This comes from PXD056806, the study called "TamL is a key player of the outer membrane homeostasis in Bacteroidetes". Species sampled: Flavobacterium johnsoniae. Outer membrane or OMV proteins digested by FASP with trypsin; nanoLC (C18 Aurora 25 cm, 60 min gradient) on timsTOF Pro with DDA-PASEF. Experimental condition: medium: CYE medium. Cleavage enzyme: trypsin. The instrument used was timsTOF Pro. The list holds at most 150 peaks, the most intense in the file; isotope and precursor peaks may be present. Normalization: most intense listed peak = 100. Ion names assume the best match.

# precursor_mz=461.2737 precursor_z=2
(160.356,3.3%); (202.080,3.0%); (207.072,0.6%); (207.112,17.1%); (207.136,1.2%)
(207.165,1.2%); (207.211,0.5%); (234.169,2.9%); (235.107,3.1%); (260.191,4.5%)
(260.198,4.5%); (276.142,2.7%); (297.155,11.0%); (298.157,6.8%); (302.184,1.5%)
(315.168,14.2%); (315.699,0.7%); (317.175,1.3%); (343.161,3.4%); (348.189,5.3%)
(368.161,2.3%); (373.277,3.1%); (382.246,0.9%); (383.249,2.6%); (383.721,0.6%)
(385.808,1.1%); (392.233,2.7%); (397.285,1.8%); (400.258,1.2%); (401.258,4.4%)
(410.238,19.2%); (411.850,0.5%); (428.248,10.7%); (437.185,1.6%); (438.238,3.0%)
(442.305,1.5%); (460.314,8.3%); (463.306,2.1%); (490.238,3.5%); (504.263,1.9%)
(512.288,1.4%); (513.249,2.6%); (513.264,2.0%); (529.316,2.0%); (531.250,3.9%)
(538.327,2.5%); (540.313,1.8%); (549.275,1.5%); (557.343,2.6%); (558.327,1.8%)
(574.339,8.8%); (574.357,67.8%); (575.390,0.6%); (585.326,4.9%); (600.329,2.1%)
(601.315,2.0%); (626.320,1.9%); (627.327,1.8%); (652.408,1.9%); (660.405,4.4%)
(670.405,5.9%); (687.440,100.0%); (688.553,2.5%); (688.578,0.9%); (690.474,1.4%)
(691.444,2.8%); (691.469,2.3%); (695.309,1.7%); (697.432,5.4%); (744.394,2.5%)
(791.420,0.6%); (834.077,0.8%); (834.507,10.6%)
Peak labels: internal NS (202.080); a2 (207.112); b2 (235.107); y2 (260.198); internal INS-H2O (297.155); internal INS (315.168); b3 (348.189); y3 (373.277); internal INSI (428.248); y4-H2O (442.305); b5-H2O (531.250); b5 (549.275); y5 (574.357); y6-NH3 (670.405); y6 (687.440); y7 (834.507)
Proposed peptide: SFINSIIK [0.95]
Modified residues: none | Monoisotopic mass: 920.5331 Da | Precursor mass error: -0.3 ppm | Explained intensity: 63% | Cleavages seen: 5 of 7 | From protein: Protein translocase subunit SecA (secA, A0A1M5JL05) | Protein's organism: Flavobacterium johnsoniae | Precursor neutral mass: 920.533 Da